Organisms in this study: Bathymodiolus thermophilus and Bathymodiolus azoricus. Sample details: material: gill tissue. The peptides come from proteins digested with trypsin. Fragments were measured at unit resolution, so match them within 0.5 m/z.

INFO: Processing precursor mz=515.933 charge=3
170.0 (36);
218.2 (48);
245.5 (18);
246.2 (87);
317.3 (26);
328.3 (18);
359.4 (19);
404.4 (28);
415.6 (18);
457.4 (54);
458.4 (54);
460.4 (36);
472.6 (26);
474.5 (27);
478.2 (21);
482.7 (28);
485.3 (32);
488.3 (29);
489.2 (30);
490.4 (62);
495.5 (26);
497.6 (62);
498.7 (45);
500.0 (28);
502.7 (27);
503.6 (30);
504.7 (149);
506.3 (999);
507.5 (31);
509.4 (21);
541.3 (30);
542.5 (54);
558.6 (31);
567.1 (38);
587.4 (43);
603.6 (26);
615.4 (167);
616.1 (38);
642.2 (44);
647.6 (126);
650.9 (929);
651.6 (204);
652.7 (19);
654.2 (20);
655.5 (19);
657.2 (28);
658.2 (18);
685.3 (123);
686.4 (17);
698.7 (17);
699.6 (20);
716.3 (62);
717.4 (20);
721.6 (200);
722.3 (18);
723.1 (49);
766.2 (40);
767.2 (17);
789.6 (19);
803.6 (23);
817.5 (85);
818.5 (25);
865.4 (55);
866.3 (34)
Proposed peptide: NMANSLFLHETIR (high)
Calculated mass: 1544.7769 Da | Intensity explained: 29% | Bonds covered: 4 of 12 | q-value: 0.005 | Precursor neutral mass: 1544.777 Da
Annotation: {"458.4": "y7++", "615.4": "y10++", "650.9": "y11++", "716.3": "y12++", "246.2": "b2+", "317.3": "b3+", "218.2": "a2+"}